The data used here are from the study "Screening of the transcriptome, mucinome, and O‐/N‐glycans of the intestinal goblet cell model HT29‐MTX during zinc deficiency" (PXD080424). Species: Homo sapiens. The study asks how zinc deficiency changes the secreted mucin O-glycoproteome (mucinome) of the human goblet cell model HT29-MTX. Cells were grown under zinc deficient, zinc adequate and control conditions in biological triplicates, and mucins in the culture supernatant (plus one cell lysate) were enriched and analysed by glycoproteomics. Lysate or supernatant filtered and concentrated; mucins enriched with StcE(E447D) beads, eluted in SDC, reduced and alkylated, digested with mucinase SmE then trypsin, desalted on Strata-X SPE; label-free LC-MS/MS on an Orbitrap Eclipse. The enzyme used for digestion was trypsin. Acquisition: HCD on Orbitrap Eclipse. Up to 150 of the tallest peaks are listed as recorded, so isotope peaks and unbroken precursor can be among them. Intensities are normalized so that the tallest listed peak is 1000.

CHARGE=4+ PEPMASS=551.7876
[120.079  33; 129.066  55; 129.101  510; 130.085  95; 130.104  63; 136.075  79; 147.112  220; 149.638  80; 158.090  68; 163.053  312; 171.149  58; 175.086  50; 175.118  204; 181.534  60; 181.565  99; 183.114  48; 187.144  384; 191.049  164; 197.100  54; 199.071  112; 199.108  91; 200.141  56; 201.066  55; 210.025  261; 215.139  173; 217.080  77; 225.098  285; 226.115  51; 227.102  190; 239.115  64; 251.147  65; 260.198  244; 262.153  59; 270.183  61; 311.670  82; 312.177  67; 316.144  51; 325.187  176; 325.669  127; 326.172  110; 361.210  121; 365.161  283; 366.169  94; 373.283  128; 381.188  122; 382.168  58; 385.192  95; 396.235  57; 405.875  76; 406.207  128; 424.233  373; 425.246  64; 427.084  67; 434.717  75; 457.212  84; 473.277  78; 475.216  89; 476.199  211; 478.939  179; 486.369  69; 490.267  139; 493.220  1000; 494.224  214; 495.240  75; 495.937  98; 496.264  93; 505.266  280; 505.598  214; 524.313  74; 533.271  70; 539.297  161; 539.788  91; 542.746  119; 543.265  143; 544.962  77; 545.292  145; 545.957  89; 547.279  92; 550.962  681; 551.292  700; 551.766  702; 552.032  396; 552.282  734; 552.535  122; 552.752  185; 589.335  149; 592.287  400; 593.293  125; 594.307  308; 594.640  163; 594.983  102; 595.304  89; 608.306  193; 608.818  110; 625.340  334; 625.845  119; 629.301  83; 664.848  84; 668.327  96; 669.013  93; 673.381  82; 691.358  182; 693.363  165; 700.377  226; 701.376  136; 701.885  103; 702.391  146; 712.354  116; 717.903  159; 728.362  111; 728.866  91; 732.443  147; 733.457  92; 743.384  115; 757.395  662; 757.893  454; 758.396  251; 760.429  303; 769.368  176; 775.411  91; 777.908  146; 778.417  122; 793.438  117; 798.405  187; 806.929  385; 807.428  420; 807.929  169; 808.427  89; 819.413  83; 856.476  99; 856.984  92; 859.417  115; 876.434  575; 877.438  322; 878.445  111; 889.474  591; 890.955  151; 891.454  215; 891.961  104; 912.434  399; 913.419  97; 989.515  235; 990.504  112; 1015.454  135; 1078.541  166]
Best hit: AKSHPEVSIEHLGQVVQCSR
Conf.: 0.99
Molecular formula: C93H154N30O30S | Theoretical neutral mass: 2203.1168 Da | Bond coverage: 14 of 19 | Protein: Mucin-5AC (MUC5AC, P98088) | Stretches of unproven order: A1-K2, S3-H4, P5-E6, S8-E10
Annotation: 158.090 [y1-NH3], 163.053 [internal CS-CO], 175.118 [y1], 183.114 [b2-NH3], 191.049 [internal CS], 199.108 [internal PE-CO], 200.141 [b2], 225.098 [internal SH], 227.102 [internal PE], 262.153 [y2], 325.669 [b6(2+)], 326.172 [internal PEV], 365.161 [y3], 366.169 [y3 13C], 396.235 [a4], 405.875 [b11(3+)], 424.233 [b4], 475.216 [y4-H2O], 476.199 [y4-NH3], 493.220 [y4], 494.224 [y4 13C], 505.266 [b14(3+)], 505.598 [b14(3+) 13C], 539.788 [b10(2+)], 547.279 [parent-H2O(4+)], 592.287 [y5], 593.293 [y5 13C], 594.307 [y16(3+)], 594.640 [y16(3+) 13C], 608.306 [b11(2+)], 664.848 [b12(2+)], 669.013 [y18(3+)], 691.358 [y6], 693.363 [b13(2+)], 728.362 [y13(2+)], 728.866 [y13(2+) 13C], 757.395 [b14(2+)], 757.893 [b14(2+) 13C], 758.396 [b14(2+) 13C2], 777.908 [y14(2+)], 798.405 [b15-NH3(2+)], 806.929 [b15(2+)], 807.428 [b15(2+) 13C], 807.929 [b15(2+) 13C2], 808.427 [b15(2+) 13C3], 819.413 [y7], 856.476 [b16(2+)], 856.984 [b16(2+) 13C], 859.417 [y8-NH3], 876.434 [y8], 877.438 [y8 13C], 878.445 [y8 13C2], 890.955 [y16(2+)], 891.454 [y16(2+) 13C], 891.961 [y16(2+) 13C2], 989.515 [y9], 1078.541 [b10]